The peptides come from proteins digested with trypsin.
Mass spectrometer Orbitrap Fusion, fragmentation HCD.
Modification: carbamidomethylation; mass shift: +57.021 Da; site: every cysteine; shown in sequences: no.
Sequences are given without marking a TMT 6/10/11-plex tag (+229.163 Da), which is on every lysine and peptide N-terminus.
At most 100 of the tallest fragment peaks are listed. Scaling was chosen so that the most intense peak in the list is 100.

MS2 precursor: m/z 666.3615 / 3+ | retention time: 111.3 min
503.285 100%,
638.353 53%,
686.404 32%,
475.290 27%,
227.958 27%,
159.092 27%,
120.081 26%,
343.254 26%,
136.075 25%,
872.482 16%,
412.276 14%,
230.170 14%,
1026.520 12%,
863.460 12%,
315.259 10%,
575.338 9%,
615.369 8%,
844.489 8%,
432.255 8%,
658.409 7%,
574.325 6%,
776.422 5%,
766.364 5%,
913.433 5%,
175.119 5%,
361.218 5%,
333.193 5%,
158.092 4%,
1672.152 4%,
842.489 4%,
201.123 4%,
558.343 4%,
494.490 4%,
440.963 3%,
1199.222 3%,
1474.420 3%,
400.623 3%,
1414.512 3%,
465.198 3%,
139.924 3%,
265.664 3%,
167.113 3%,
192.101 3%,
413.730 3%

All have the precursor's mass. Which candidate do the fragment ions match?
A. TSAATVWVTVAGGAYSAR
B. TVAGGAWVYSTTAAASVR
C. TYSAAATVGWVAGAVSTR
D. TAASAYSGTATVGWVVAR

It is B, TVAGGAWVYSTTAAASVR. Compare the matched b and y ions: 2 for A, 12 for B, 1 for C and 1 for D.

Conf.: near certain, 99%
Labelled peaks: Y immonium = 136.075; y1-NH3 = 158.092; W immonium = 159.092; y1 = 175.119; cleaved tag = 230.170; y3 = 361.218; b2-H2O = 412.276; y4 = 432.255; y5 = 503.285; b4 = 558.343; y6 = 574.325; b5 = 615.369; a6 = 658.409; b6 = 686.404; y8 = 776.422; a7 = 844.489; y9 = 863.460; b7 = 872.482; y10 = 1026.520